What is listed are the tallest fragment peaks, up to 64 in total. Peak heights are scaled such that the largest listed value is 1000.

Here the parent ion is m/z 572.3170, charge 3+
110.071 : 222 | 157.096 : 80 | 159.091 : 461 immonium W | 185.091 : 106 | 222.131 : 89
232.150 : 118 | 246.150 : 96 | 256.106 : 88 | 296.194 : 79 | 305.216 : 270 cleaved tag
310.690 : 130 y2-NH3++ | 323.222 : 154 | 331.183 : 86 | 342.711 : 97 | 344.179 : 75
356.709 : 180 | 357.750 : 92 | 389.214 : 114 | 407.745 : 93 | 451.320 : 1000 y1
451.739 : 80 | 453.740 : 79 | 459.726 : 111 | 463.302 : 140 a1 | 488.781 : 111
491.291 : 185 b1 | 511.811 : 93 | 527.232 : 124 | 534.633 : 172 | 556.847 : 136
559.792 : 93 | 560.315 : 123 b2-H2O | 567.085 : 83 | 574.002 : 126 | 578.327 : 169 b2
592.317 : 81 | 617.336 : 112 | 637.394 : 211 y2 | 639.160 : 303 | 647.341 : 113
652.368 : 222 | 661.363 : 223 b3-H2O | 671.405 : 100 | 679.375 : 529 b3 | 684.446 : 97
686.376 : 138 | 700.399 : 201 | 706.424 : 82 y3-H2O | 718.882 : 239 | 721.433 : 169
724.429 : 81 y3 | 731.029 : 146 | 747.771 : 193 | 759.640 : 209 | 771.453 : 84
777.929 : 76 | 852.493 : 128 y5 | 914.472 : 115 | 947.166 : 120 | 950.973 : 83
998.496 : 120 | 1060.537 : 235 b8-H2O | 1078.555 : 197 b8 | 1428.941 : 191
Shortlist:
#1 [TMTpro]-WSTPSGASWK[TMTpro]: confident
Modifications: a TMTpro tag on the N-terminus and a TMTpro tag on K10 | Molecular formula: C67[13C]14H121N15[15N]4O21 | Calculated monoisotopic mass: 1713.9336 Da | Precursor mass error: -2.6 ppm | Share of listed intensity explained: 41% | Bonds covered: 7 of 9 | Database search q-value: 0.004 | Species: Homo sapiens | Measured neutral mass: 1713.929 Da | Residues whose order the peaks leave open: P4-S5, G6-A7

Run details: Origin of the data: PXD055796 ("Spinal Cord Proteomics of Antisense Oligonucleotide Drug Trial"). The sample was obtained from Homo sapiens. The sample was digested using trypsin. Mass spectrometer Orbitrap Astral, fragmentation HCD.